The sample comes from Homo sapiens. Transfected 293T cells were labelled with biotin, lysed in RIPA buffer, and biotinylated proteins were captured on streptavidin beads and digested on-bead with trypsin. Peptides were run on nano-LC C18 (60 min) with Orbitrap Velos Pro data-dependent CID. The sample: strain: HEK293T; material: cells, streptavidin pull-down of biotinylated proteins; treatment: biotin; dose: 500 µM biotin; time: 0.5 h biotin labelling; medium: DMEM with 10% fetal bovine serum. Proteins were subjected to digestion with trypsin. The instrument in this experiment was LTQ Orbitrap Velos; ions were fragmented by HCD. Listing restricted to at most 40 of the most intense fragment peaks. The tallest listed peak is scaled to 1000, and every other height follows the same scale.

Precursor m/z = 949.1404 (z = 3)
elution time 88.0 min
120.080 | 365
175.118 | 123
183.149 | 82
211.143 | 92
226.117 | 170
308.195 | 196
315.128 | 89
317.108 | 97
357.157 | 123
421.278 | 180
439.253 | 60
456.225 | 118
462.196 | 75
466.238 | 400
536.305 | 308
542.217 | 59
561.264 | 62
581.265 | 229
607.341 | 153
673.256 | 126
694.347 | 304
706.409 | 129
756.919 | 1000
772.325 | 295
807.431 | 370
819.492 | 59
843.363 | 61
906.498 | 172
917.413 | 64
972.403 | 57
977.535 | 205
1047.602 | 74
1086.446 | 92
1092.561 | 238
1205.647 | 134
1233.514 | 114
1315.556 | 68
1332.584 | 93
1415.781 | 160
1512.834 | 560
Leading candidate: SNDPQMVAENFVPPLLDAVLIDYQR picked at isotope +1
Est. probability: 90%
Not ruled out: none in contention
Calculated monoisotopic mass: 2843.4164 Da; Matched intensity: 95%; Backbone bonds with an ion: 19 of 24; Protein: Exportin-1 (XPO1, O14980); Protein positions: 766-790; Measured neutral mass: 2844.399 Da (M+1 peak)
Annotation:
120.080 | 365 "F immonium"
175.118 | 123 "y1"
183.149 | 82 "int. PL-28"
211.143 | 92 "int. PL"
226.117 | 170 "int. PQ"
308.195 | 196 "int. PPL"
315.128 | 89 "int. AEN"
317.108 | 97 "b3"
357.157 | 123 "int. PQM"
421.278 | 180 "int. PPLL"
439.253 | 60 "int. PLLD"
456.225 | 118 "int. PQMV"
462.196 | 75 "int. AENF"
466.238 | 400 "y3"
536.305 | 308 "int. PPLLD"
542.217 | 59 "b5"
561.264 | 62 "?"
581.265 | 229 "y4"
607.341 | 153 "int. PPLLDA"
673.256 | 126 "b6"
694.347 | 304 "y5"
706.409 | 129 "?"
756.919 | 1000 "y13^2"
772.325 | 295 "b7"
807.431 | 370 "y6"
819.492 | 59 "?"
843.363 | 61 "b8"
906.498 | 172 "y7"
917.413 | 64 "?"
972.403 | 57 "b9"
977.535 | 205 "y8"
1047.602 | 74 "?"
1086.446 | 92 "b10"
1092.561 | 238 "y9"
1205.647 | 134 "y10"
1233.514 | 114 "b11"
1315.556 | 68 "b12-17"
1332.584 | 93 "b12"
1415.781 | 160 "y12"
1512.834 | 560 "y13"